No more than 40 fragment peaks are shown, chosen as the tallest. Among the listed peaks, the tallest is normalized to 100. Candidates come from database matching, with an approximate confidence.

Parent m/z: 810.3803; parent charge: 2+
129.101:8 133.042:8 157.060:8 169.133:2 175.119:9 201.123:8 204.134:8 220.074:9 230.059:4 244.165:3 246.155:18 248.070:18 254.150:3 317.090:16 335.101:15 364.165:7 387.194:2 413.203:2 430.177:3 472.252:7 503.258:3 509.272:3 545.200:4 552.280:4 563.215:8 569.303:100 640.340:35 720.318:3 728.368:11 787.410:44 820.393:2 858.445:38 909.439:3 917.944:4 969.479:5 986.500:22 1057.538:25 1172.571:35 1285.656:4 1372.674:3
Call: C(cam)SSLDAQAFAPPEAR
Reliability: very strong
Other candidates: none
Chemical formula: C68H106N20O24S; Calculated monoisotopic mass: 1618.7410 Da; Mass error: +3.1 ppm; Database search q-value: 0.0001; Protein's organism: Toxoplasma gondii; Order taken from the database: C1-S2, P12-E13
Assigned peaks:
| m/z | ion |
|---|---|
| 133.042 | a1 |
| 175.119 | y1 |
| 201.123 | internal-SL |
| 220.074 | a2 |
| 230.059 | b2-H2O |
| 246.155 | y2 |
| 248.070 | b2 |
| 317.090 | b3-H2O |
| 335.101 | b3 |
| 430.177 | b4-H2O |
| 472.252 | y4 |
| 545.200 | b5-H2O |
| 552.280 | y5-NH3 |
| 563.215 | b5 |
| 569.303 | y5 |
| 640.340 | y6 |
| 787.410 | y7 |
| 858.445 | y8 |
| 969.479 | y9-NH3 |
| 986.500 | y9 |
| 1057.538 | y10 |
| 1172.571 | y11 |
| 1285.656 | y12 |
| 1372.674 | y13 |

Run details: Biological source: Toxoplasma gondii GT1. The sample was digested using trypsin. For these measurements the instrument was Q Exactive Plus.